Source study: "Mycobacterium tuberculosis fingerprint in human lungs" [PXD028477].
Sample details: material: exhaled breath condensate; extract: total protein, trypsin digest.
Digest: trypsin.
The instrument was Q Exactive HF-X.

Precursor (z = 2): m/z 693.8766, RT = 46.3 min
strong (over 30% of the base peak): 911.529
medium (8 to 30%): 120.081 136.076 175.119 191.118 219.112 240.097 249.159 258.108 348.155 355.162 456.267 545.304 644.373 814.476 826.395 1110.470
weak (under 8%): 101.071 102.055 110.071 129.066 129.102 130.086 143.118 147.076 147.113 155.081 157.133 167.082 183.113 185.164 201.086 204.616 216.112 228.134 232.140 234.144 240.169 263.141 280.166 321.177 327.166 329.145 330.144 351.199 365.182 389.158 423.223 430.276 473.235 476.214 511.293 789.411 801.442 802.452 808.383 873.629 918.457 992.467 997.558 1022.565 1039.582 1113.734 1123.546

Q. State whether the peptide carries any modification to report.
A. No modification to report.

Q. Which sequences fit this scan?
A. FAEQPGIVDVVGR
Conf.: fairly high

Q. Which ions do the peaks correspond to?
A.
y1: 175.12
y2: 232.14
y4: 430.28
y5: 545.30
y6: 644.37
y8: 814.48
y9: 911.53
y9++: 456.27
y10: 1039.58
b2: 219.11
b3: 348.16
b4: 476.21
y10-NH3: 1022.57
y10-H2O++: 511.29
b3-H2O: 330.14
a2: 191.12
PG internal: 155.08
AE internal: 201.09
EQ-H2O internal: 240.10
EQ internal: 258.11
AEQ internal: 329.15
EQP internal: 355.16
Imm-Q: 101.07
Imm-E: 102.06
Imm-F: 120.08

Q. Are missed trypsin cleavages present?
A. The peptide contains none.